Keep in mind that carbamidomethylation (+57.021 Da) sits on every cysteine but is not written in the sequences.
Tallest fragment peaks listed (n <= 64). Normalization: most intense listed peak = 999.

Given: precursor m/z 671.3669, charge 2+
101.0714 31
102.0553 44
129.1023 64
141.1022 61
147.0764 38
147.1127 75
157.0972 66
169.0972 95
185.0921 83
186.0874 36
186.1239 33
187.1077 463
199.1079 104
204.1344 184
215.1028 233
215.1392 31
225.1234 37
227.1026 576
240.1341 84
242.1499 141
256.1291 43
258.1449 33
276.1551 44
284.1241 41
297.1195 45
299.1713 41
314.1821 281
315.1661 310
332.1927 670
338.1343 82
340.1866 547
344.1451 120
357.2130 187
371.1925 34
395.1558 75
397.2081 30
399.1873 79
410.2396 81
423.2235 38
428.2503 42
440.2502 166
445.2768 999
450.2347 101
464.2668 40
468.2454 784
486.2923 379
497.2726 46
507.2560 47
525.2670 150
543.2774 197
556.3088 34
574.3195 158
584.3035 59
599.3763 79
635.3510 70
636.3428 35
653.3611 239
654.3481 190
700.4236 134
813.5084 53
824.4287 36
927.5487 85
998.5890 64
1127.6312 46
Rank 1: DVEANLTLPLEK
Confidence in the match: 0.99
Also possible: none in contention
Calculated mass: 1340.7187 Da
Explained intensity: 20%
Bond coverage: 9 of 11
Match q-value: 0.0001
Order not fixed by the main ion series: D1-V2, P9-L10
Peaks accounted for:
147.11,y1 +K
276.16,y2 +E
486.29,y4 +PL
599.38,y5 +L
700.42,y6 +T
813.51,y7 +L
927.55,y8 +N
998.59,y9 +A
1127.63,y10 +E
215.10,b2 +DV
344.15,b3 +E
129.10,y1-H2O
258.14,y2-H2O
187.11,a2
102.06,imm. E

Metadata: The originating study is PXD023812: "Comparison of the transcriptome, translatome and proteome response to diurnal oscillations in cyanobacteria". Taxon: Synechocystis sp. PCC 6803 substr. GT-I. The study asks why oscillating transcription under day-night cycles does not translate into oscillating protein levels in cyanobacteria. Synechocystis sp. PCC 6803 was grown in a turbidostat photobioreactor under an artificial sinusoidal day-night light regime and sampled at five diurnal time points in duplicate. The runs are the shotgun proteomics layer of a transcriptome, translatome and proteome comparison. Conditions of this sample: strain: PCC 6803 substrain GT-I; material: cells; medium: BG-11; setting: turbidostat photobioreactor, artificial day-night light regime, 7% CO2. Enzyme used for proteolysis: trypsin. The instrument was Q Exactive HF, and the fragmentation method was HCD.